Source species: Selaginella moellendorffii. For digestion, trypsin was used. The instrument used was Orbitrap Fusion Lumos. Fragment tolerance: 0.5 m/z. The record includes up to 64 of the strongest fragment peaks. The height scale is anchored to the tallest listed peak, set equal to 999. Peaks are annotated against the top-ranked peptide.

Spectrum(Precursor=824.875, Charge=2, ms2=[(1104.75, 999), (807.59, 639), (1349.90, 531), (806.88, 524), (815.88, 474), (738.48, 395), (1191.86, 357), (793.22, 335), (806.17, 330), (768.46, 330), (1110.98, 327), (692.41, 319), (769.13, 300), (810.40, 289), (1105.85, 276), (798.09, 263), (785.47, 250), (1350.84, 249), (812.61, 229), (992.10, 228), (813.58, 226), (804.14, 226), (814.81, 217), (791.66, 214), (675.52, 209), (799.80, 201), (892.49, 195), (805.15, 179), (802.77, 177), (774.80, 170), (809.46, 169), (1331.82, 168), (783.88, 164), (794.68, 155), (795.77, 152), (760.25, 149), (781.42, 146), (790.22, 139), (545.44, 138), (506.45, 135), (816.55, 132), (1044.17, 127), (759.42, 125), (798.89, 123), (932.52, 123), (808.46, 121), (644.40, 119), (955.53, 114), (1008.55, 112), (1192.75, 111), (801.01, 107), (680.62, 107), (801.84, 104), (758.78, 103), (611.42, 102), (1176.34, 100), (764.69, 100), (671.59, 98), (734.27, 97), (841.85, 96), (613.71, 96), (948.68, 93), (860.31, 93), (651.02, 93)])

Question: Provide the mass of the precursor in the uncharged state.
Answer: A neutral mass of 1647.735 Da follows from (m/z − 1.00728) × 2.

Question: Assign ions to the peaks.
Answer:
506.45: y4
692.41: y6 +DA
892.49: y8 +SI
1104.75: y10 +PD
1191.86: y11 +S
1349.90: y13 +GT
768.46: y14(2+) +W
545.44: b5
675.52: y6-17 or y13(2+)
1331.82: y13-18 or a13
815.88: parent-18(2+)
1105.85: y10 M+1
1192.75: y11 M+1
1350.84: y13 M+1

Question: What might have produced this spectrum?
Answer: {"IWGTSPDSIDASEDR": 0.99}